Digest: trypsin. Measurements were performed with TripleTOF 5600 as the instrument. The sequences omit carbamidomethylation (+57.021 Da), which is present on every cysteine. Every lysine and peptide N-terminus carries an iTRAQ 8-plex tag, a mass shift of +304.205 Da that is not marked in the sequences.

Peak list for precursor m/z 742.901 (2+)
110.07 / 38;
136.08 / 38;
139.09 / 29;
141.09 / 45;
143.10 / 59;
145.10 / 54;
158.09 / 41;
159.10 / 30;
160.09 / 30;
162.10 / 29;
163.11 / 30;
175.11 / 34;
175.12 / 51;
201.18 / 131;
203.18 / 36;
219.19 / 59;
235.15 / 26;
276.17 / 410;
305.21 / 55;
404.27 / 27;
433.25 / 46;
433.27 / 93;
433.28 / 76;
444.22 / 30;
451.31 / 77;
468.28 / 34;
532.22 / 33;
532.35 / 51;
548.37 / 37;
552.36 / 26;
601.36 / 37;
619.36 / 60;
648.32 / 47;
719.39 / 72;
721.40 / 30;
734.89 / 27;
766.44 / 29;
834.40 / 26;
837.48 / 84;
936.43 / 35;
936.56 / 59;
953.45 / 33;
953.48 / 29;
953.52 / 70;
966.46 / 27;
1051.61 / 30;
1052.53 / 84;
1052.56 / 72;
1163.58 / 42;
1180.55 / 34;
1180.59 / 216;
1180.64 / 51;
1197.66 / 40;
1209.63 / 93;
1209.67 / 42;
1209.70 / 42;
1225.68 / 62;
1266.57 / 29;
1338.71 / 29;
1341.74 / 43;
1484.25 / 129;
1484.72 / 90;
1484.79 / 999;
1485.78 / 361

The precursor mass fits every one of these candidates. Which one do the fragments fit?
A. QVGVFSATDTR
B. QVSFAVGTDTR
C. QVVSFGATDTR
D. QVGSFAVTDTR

B
A count of matched b and y ions gives 6 for A, 9 for B, 6 for C and 6 for D.

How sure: high
Identified fragments:
y2	276.17
whole tag	305.21
b1	433.27
b2	532.35
b3-H2O	601.36
b4	766.44
b5	837.48
y9-NH3	936.43
b6	936.56
y9	953.48
y10	1052.53
b9	1209.63
p	1484.79